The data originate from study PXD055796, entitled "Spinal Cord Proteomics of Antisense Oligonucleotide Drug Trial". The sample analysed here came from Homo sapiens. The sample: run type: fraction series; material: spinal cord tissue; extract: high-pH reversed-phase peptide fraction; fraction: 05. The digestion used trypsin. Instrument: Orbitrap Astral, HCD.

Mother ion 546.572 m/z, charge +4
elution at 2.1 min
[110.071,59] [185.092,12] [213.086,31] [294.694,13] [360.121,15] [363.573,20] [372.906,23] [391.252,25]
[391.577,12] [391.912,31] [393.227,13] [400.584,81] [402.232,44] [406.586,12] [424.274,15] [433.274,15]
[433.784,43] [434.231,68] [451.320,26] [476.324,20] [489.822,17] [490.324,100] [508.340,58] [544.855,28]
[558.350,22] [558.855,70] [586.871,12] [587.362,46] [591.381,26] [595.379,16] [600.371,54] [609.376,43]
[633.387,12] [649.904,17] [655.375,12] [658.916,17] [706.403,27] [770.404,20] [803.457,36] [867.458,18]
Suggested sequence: [TMTpro]-K[TMTpro]EIHTVPDM[Oxidation]GK[TMTpro] (confidence 0.99)
Share of listed intensity explained: 68% | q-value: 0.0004 | Organism: Homo sapiens
Marked peaks: 110.071 immonium H; 185.092 PD-CO internal; 213.086 PD internal; 360.121 PDM[Oxidation] internal; 372.906 b(4)^3; 402.232 y(5)-CH4SO^2; 406.586 b(5)^3; 433.784 b(2)^2; 434.231 y(5)^2; 451.320 y(1); 490.324 b(3)^2; 508.340 y(2); 558.855 b(4)^2; 591.381 y(3)-CH4SO; 600.371 b(5)-H2O^2; 609.376 b(5)^2; 649.904 b(6)-H2O^2; 655.375 y(3); 658.916 b(6)^2; 706.403 y(4)-CH4SO; 770.404 y(4); 803.457 y(5)-CH4SO; 867.458 y(5)